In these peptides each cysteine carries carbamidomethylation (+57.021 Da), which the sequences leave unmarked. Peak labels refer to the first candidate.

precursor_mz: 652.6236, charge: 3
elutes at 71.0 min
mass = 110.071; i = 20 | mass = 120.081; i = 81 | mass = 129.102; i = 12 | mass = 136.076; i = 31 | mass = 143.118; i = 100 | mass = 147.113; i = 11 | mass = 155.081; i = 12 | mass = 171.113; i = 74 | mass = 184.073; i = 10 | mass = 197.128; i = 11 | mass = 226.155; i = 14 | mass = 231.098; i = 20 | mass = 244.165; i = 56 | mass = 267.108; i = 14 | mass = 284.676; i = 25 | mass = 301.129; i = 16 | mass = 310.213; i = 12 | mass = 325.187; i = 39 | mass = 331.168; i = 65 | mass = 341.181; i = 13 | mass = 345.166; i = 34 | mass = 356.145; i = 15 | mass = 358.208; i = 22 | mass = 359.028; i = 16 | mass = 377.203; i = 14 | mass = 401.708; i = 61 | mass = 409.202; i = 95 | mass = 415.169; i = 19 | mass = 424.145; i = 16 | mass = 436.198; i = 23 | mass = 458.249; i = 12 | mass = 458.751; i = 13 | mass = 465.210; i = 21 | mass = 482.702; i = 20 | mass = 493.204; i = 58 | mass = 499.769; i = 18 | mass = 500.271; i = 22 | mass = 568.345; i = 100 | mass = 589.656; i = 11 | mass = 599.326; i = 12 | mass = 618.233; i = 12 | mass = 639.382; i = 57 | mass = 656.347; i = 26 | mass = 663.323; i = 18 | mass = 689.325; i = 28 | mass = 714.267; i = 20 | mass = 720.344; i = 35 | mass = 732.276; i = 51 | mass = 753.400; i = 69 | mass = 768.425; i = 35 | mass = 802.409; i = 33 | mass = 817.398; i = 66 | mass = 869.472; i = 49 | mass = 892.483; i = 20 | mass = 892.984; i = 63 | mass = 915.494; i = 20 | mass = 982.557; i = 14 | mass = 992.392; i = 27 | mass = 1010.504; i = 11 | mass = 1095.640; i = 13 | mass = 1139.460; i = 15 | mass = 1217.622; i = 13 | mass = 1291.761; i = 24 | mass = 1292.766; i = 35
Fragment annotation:
ion	m/z
y4	436.198
y7	663.323
y8	720.344
y9	817.398
y9++	409.202
b5	618.233
b6	732.276
b7++	415.169
b8	992.392
b9	1139.460
y7-CH4SO	599.326
y8-CH4SO	656.347
y9-CH4SO	753.400
y9-CH4SO++	377.203
b6-H2O	714.267
internal YFPG	465.210
imm(H)	110.071
imm(F)	120.081
imm(Y)	136.076
Best match: EGMHYNPYFPGGGIGM(+15.99)GR
Confidence: 0.90
Calculated monoisotopic mass: 1954.8454 Da | Cleavages seen: 8 of 17
Likely also present: VAPEEHPVLLTEAPLNPK (3+, m/z 652.03): y1 147.113, b2 171.113, y2 244.165, y3 358.208, y5 568.345, y6 639.382, y7 768.425, y8 869.472, y9 982.557, y10 1095.640, y12 1291.761

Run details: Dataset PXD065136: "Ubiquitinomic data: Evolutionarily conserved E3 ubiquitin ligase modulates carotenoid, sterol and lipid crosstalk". Sampled organism(s): Phaffia rhodozyma. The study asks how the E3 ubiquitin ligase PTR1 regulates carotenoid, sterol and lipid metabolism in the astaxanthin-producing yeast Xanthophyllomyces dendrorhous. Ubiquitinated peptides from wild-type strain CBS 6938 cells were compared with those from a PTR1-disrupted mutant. Sample details: strain: CBS 6938; genotype: wild type; material: cells; time: 12 h culture; extract: K-ε-GG ubiquitin remnant peptide enrichment. Proteolytic enzyme: trypsin. MS/MS on Q Exactive HF-X, fragmentation by HCD.